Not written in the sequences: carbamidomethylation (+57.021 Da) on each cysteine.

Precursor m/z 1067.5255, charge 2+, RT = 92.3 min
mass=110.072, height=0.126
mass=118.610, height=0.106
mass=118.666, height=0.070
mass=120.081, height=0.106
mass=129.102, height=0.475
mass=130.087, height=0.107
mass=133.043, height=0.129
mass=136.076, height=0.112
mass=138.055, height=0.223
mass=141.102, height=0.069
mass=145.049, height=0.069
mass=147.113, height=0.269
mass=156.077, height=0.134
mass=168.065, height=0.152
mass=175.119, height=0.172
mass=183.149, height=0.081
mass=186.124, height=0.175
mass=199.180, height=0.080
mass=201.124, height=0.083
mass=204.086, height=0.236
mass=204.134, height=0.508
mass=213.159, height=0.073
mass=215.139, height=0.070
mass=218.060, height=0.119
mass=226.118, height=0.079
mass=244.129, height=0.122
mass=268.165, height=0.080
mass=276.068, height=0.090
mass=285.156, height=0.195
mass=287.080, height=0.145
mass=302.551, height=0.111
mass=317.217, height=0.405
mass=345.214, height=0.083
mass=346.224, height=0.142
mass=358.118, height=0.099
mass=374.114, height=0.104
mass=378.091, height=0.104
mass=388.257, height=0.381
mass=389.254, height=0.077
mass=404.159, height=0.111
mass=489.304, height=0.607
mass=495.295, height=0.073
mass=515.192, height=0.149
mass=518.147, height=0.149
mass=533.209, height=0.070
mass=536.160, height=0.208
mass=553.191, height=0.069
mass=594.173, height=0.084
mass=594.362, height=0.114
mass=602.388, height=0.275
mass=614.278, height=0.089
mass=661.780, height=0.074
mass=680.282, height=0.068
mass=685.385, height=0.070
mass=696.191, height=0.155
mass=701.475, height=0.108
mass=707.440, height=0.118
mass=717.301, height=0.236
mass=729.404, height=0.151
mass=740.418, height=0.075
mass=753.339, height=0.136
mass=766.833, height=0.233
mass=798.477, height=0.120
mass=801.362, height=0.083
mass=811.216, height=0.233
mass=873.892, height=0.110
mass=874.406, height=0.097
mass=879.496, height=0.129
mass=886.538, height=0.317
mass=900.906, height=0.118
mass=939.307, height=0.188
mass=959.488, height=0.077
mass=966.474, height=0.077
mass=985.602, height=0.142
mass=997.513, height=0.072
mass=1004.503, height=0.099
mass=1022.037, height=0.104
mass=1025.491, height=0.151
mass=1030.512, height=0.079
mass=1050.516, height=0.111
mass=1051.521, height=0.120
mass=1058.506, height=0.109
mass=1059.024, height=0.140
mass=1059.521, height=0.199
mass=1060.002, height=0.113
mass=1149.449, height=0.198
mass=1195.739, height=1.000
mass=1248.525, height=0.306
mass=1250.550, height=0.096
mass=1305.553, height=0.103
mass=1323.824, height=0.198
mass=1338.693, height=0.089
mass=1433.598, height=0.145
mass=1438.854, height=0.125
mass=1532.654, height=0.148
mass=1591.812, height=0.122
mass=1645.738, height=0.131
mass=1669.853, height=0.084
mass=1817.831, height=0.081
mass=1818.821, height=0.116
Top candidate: GCCSACDKPIVGQVITALGK (very high, 99%)
PTMs: only the fixed ones; Chemical formula: C88H152N26O29S3; Precursor mass error: -0.8 ppm; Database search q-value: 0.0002; Neutral mass: 2133.036 Da
Peak assignments: 129.102: y1-H2O; 130.087: y1-NH3; 133.043: C(cam) immonium; 147.113: y1; 186.124: y2-H2O; 204.134: y2; 213.159: int(IV); 215.139: int(IT); 218.060: b2; 244.129: int(DK); 285.156: int(VGQ); 317.217: y3; 378.091: b3; 388.257: y4; 404.159: int(CDK); 489.304: y5; 495.295: int(PIVGQ); 518.147: b5-H2O; 536.160: b5; 594.362: int(PIVGQV); 602.388: y6; 696.191: b6; 717.301: b13(2+); 766.833: b14(2+); 811.216: b7; 873.892: b16(2+); 886.538: y9; 900.906: b17-NH3(2+); 939.307: b8; 985.602: y10; 1030.512: y19-NH3(2+); 1058.506: parent-H2O(2+); 1059.024: parent-NH3(2+); 1059.521: parent-NH3(2+) M+1; 1149.449: b10; 1195.739: y12; 1248.525: b11; 1305.553: b12; 1323.824: y13; 1433.598: b13; 1438.854: y14; 1532.654: b14; 1645.738: b15; 1817.831: b17; 1818.821: b17 M+1

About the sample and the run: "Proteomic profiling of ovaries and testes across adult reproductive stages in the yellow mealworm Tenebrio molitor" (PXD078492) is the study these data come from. Origin (species): Tenebrio molitor. The study profiles the proteomes of adult yellow mealworm gonads to follow reproductive ageing. Ovaries and testes were taken from one eclosion cohort at 1, 20 and 50 days after eclosion: newly emerged adults, peak oviposition and post-peak. Protein digestion was performed with trypsin. Instrument used: Q Exactive HF. Fragmentation used: HCD.